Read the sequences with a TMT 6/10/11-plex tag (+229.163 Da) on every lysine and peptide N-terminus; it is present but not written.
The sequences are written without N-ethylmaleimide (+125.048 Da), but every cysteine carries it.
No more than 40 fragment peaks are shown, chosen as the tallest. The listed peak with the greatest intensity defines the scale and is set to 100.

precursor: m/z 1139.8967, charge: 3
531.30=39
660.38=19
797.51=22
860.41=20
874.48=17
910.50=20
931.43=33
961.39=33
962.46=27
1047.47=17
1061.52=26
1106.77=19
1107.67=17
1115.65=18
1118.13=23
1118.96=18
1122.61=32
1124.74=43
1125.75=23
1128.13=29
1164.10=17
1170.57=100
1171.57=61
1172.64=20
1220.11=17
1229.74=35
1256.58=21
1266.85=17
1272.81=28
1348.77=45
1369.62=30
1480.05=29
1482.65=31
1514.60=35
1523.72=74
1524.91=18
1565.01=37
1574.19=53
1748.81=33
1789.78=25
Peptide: SLTPSPMNIPGSNQSSAMNSLLSSCVSTPR
Match confidence: 60%
Could also be: none of these [40%]
Annotation:
531.30,b3
874.48,y7
961.39,y8
1047.47,y19 2+
1124.74,y21 2+
1170.57,b9
1171.57,b9 M+1
1220.11,b22-H2O 2+
1256.58,y11-H2O
1272.81,b23 2+
1480.05,b26 2+
1523.72,b27 2+
1565.01,b28-H2O 2+
1574.19,b28 2+

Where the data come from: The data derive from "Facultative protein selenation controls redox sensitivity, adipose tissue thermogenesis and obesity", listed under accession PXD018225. The analysed material came from Mus musculus. The protein sample was treated with trypsin for digestion. Precursors were fragmented using CID; instrument: LTQ Orbitrap Velos. Fragments were measured at unit resolution, so match them within 0.5 m/z.